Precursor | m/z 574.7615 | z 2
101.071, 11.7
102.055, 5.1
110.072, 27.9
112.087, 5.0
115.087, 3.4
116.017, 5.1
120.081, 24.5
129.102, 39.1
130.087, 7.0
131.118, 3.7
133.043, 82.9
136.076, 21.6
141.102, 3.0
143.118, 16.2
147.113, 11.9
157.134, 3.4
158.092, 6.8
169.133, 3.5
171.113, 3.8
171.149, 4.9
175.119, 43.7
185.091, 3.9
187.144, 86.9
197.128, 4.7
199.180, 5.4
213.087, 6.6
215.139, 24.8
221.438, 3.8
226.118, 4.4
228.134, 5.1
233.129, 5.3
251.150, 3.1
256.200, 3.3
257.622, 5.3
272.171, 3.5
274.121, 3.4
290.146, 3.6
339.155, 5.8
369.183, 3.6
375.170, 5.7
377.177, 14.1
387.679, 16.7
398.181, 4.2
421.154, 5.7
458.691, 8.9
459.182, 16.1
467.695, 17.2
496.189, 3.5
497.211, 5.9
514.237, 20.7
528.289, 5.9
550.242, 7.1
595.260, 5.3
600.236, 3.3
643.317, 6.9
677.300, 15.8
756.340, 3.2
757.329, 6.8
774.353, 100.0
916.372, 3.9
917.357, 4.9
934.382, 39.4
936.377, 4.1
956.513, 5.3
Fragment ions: y1 +R 175.119; y2 +D 290.146; y3 +S 377.177; y4 +H 514.237; y4(2+) 257.622; y5 +Y 677.300; y5(2+) 339.155; y6 +P 774.353; y6(2+) 387.679; y7 +C(+57.02) 934.382; y7(2+) 467.695; b2 +TL 215.139; b3 +C(+57.02) 375.170; y1-NH3 158.092; y4-NH3 497.211; y6-H2O 756.340; y6-NH3 757.329; y7-H2O 916.372; y7-NH3 917.357; y7-H2O(2+) 458.691; y7-NH3(2+) 459.182; b2-H2O 197.128; a2 187.144; internal-LC(+57.02) 274.121; internal-PYH 398.181; internal-C(+57.02)PY 421.154; imm. H 110.072; imm. R-NH3 112.087; imm. C(cam) 133.043; imm. Y 136.076
Leading candidate: TLC(+57.02)PYHSDR - 0.99
Matched intensity: 72%
Protein match: 26S proteasome non-ATPase regulatory subunit 2 (PSMD2, Q13200)
Order not shown by the fragments: T1-L2

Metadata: Material from Homo sapiens was analysed. Experimental condition: material: liver tissue; method: LC-MS/MS, Q Exactive HF. Fragmentation: HCD.